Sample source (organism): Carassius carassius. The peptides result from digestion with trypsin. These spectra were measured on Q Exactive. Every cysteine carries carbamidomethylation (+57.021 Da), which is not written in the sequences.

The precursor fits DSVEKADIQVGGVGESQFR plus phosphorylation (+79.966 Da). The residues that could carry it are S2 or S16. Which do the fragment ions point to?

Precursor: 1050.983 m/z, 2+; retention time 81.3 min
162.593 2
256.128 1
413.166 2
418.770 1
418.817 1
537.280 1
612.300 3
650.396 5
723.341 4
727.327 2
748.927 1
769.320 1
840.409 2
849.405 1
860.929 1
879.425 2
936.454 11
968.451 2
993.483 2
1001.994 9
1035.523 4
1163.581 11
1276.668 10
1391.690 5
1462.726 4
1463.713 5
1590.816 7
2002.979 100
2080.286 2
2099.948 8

Assigned site S2: DS[Phospho]VEKADIQVGGVGESQFR. S2 accounts for y(9) at 936.454, y(11) at 1163.581 and y(12) at 1276.668, which S16 cannot do.

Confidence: 99%
Peak labels: b(4)-H3PO4 = 413.166, y(4) = 537.280, b(6)-H3PO4 = 612.300, y(6) = 723.341, b(7)-H3PO4 = 727.327, b(8)-H3PO4 = 840.409, y(8) = 879.425, y(9) = 936.454, y(18)^2+ = 993.483, precursor-H3PO4^2+ = 1001.994, y(10) = 1035.523, y(11) = 1163.581, y(12) = 1276.668, y(13) = 1391.690, y(14) = 1462.726, y(15) = 1590.816